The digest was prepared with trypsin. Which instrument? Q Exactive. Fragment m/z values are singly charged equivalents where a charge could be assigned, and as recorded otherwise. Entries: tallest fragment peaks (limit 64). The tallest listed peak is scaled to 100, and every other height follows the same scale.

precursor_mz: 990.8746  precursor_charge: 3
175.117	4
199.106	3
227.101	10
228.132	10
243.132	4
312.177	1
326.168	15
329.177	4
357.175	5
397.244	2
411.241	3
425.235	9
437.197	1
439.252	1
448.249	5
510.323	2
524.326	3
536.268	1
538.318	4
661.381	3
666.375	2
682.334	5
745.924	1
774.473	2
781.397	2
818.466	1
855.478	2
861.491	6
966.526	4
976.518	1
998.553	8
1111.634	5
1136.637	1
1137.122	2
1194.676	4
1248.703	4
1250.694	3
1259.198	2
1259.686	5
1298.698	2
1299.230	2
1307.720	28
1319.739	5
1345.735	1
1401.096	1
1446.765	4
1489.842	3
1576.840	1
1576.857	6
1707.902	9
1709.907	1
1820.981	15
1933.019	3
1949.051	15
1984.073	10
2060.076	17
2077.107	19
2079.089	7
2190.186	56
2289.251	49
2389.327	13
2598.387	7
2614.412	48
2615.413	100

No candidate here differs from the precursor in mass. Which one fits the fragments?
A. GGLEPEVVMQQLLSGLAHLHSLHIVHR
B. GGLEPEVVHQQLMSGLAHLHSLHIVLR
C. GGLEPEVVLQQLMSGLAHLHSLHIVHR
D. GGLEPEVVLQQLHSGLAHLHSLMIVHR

Option C: GGLEPEVVLQQLMSGLAHLHSLHIVHR.

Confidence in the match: 99%
Identified fragments: 175.117 = y(1), 199.106 = internal EP-CO, 227.101 = internal EP, 228.132 = b(3), 243.132 = internal LE, 312.177 = y(2), 326.168 = internal PEV, 329.177 = a(4), 357.175 = b(4), 411.241 = y(3), 425.235 = internal PEVV, 524.326 = y(4), 538.318 = internal PEVVL, 661.381 = y(5), 666.375 = internal PEVVLQ, 682.334 = b(7), 774.473 = y(6), 781.397 = b(8), 861.491 = y(7), 966.526 = y(17)-NH3(2+), 998.553 = y(8), 1111.634 = y(9), 1136.637 = y(20)-NH3(2+), 1194.676 = y(21)(2+), 1248.703 = y(10), 1250.694 = y(22)-NH3(2+), 1259.198 = y(22)(2+), 1298.698 = y(23)-H2O(2+), 1299.230 = y(23)-NH3(2+), 1307.720 = y(23)(2+), 1319.739 = y(11), 1489.842 = y(13), 1576.857 = y(14), 1707.902 = y(15), 1820.981 = y(16), 1949.051 = y(17), 2060.076 = y(18)-NH3, 2077.107 = y(18), 2190.186 = y(19), 2289.251 = y(20), 2614.412 = y(23), 2615.413 = y(23) M+1